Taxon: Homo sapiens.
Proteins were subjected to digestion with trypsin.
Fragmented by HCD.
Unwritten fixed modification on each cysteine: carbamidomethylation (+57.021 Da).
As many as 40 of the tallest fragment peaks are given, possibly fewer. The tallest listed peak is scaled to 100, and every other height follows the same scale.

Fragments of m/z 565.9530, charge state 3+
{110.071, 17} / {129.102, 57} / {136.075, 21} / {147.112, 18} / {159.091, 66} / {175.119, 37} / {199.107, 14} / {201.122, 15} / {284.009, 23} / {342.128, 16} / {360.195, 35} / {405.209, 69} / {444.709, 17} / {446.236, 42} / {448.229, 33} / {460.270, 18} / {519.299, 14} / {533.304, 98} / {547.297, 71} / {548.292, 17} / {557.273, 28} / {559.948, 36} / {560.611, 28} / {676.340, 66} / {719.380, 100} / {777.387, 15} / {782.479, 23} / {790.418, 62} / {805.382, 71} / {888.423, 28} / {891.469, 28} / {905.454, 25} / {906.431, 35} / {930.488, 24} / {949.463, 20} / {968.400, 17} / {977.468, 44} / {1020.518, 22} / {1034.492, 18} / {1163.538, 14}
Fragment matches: 175.119 is y1 | 405.209 is y3 | 533.304 is y4 | 719.380 is y5 | 360.195 is y5++ | 790.418 is y6 | 891.469 is y7 | 446.236 is y7++ | 1020.518 is y8 | 448.229 is b4 | 547.297 is b5 | 676.340 is b6 | 805.382 is b7 | 906.431 is b8 | 977.468 is b9 | 1163.538 is b10 | 888.423 is b8-H2O | 444.709 is b8-H2O++ | 519.299 is a5 | 777.387 is a7 | 559.948 is prec-H2O+++ | 136.075 is imm. Y | 159.091 is imm. W
Suggested sequence: RYGAVEETAWKTER 0.99
Modified residues: none
Molecular formula: C74H114N22O24
Monoisotopic mass: 1694.8376 Da
Precursor error: -0.3 ppm
Cleavages seen: 9 of 13
Organism: Homo sapiens
Order not fixed by the main ion series: R1-A4, T12-E13